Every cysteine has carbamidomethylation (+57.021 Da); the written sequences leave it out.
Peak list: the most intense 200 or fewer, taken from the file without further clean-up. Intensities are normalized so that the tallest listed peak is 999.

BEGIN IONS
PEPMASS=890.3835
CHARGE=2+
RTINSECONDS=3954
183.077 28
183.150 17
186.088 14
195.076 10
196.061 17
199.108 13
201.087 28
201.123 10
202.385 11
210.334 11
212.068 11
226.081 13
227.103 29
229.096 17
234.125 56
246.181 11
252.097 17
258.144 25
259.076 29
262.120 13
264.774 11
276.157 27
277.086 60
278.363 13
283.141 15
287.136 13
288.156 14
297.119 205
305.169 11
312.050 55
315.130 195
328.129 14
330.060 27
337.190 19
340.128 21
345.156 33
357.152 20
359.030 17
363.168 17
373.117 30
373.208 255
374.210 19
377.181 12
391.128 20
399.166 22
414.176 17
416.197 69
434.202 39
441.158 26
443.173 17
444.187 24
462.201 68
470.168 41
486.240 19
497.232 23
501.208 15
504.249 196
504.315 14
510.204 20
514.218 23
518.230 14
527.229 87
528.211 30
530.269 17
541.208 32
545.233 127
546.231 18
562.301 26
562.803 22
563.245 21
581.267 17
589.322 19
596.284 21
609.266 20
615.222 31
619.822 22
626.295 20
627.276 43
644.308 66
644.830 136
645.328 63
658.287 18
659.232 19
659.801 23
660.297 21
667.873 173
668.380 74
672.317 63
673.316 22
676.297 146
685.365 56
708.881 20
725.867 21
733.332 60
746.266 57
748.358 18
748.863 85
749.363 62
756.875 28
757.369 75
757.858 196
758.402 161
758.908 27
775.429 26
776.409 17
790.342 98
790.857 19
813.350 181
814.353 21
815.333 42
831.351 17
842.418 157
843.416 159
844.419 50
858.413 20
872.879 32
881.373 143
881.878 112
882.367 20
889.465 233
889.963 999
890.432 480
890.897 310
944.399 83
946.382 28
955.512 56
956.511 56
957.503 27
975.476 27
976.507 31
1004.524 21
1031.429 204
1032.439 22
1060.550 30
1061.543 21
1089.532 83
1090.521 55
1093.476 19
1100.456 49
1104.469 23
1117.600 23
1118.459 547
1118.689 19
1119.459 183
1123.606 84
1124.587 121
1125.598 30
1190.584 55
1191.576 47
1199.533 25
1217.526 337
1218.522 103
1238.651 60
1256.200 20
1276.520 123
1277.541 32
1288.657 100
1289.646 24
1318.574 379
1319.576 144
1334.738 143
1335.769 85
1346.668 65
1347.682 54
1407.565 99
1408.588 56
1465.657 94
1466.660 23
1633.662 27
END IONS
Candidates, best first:
#1 EANFTVSSMHGDMPQ(+0.98)K | 0.99
PTMs: deamidation on Q15 | Formula: C74H114N20O27S2 | Calculated monoisotopic mass: 1778.7604 Da | Precursor mass error: -4.4 ppm | Explained intensity: 43% | Cleavages seen: 13 of 15 | Measured neutral mass: 1778.752 Da | Residues the ladder does not order: E1-A2, G11-D12
Marked peaks: {"276.157": "y2+", "373.208": "y3+", "504.249": "y4+", "676.297": "y6+", "813.350": "y7+", "944.399": "y8+", "1031.429": "y9+", "1118.459": "y10+", "1217.526": "y11+", "609.266": "y11++", "1318.574": "y12+", "659.801": "y12++", "1465.657": "y13+", "733.332": "y13++", "790.342": "y14++", "201.087": "b2+", "315.130": "b3+", "462.201": "b4+", "563.245": "b5+", "1104.469": "b10+", "1276.520": "b12+", "1407.565": "b13+", "1633.662": "b15+", "258.144": "y2-H2O+", "486.240": "y4-H2O+", "658.287": "y6-H2O+", "1100.456": "y10-H2O+", "1199.533": "y11-H2O+", "183.077": "b2-H2O+", "297.119": "b3-H2O+", "444.187": "b4-H2O+", "545.233": "b5-H2O+", "644.308": "b6-H2O+", "287.136": "a3+", "434.202": "a4+", "881.373": "p-H2O++", "186.088": "internal AN", "199.108": "internal PQ(+0.98)-CO", "201.123": "internal TV", "227.103": "internal PQ(+0.98)", "234.125": "internal NF-CO", "262.120": "internal NF", "288.156": "internal TVS", "345.156": "internal NFT-H2O", "363.168": "internal NFT", "441.158": "internal MHGD", "443.173": "internal SSMH", "374.210": "y3+ iso1", "660.297": "y12++ iso1", "814.353": "y7+ iso1", "881.878": "p-H2O++ iso1", "1032.439": "y9+ iso1", "1119.459": "y10+ iso1", "1218.522": "y11+ iso1", "1319.576": "y12+ iso1", "1466.660": "y13+ iso1"}

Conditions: This one is from Homo sapiens. The sample: run type: fraction series; material: cell lysate tryptic digest; method: 2D SCX-RP UHPLC-MS/MS, long gradients; fraction: SCX 50 mM salt step. Digestion was done with trypsin. Precursor fragmentation: HCD.